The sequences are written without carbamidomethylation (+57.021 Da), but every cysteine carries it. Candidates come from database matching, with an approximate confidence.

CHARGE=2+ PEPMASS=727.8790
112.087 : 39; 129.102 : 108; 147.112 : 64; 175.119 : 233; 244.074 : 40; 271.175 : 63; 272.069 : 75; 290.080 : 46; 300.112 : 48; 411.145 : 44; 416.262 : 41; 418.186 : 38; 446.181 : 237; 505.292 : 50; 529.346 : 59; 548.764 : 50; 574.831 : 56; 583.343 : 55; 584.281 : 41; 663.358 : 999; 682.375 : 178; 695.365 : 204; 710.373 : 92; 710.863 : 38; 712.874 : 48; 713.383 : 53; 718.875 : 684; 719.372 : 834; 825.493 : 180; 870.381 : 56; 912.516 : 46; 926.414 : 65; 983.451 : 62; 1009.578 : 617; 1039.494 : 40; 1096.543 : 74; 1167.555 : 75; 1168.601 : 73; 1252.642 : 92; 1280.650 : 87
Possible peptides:
- ECRPSPAQLGALR - very strong
Modified residues: only the fixed ones | Elemental formula: C60H103N21O19S | Calculated monoisotopic mass: 1453.7460 Da | Mass error: -1.7 ppm | Matched intensity: 79% | Backbone bonds with an ion: 9 of 12 | Precursor neutral mass: 1453.743 Da | Stretches of unproven order: P4-S5, P6-Q8
Ion assignments: 175.12 (y1) | 416.26 (y4) | 529.35 (y5) | 825.49 (y8) | 1009.58 (y10) | 505.29 (y10++) | 583.34 (y11++) | 663.36 (y12++) | 290.08 (b2) | 446.18 (b3) | 926.41 (b8) | 1039.49 (b9) | 548.76 (b10++) | 1167.56 (b11) | 584.28 (b11++) | 1280.65 (b12) | 271.18 (y2-NH3) | 574.83 (y11-NH3++) | 272.07 (b2-H2O) | 418.19 (a3) | 1252.64 (a12) | 718.88 (parent-H2O++) | 719.37 (parent-NH3++) | 112.09 (imm. R-NH3)

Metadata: Recorded for this sample: run type: standard. The fragmentation method was HCD. Source: synthetic peptides.